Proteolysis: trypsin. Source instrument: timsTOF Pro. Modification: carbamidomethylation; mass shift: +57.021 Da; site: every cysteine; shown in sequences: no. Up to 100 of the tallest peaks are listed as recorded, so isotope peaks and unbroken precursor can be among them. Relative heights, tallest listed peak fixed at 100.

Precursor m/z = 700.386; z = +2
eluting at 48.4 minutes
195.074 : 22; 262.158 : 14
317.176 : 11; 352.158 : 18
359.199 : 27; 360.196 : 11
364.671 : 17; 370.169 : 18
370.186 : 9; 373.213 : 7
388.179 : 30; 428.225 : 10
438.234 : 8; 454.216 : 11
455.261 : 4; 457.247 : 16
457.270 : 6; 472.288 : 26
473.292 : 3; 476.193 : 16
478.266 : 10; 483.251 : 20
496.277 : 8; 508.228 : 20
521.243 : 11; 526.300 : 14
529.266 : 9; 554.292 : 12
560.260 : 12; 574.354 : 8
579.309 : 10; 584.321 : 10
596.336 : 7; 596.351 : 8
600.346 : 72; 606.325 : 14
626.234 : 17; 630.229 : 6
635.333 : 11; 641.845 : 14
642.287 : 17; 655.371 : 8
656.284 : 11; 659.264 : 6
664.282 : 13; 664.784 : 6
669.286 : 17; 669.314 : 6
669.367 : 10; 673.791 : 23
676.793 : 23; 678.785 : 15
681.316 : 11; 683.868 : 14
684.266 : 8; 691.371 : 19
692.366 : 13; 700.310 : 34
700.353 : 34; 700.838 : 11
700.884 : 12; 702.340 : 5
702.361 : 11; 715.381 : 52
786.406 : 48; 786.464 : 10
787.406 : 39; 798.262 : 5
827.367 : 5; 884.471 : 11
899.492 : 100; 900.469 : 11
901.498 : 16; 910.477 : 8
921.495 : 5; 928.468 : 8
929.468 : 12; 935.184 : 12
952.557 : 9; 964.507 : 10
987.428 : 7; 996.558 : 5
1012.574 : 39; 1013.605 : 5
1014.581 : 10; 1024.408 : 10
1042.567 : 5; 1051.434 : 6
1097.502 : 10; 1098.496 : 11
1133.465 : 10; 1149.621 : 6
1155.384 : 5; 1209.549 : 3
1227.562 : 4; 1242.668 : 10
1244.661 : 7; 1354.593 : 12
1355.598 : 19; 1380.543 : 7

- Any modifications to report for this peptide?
  No, none.

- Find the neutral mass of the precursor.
  That works out to 1398.757 Da: (m/z − 1.00728) × 2.

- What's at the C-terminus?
  Residue: arginine (R).

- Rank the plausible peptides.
  1. TGTQLLADQLPSR (highly likely)

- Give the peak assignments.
  - y8, 899.49
- y5, 600.35
- y6, 715.38
- y7, 786.41
- y7 isotope, 787.41
- y9, 1012.57
- b4, 388.18
- y3, 359.20
- y4, 472.29
- b5-H2O, 483.25
- p-H2O 2+, 691.37
- b4-H2O, 370.17
- a9, 900.47
- b9, 928.47
- b9-H2O, 910.48
- b6-H2O, 596.34
- y4-NH3, 455.26
- y4 isotope, 473.29

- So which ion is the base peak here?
  The peak at m/z 899.492 comes from y8, that is, the last 8 residues (LADQLPSR), charge 1+.

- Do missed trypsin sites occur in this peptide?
  No missed sites.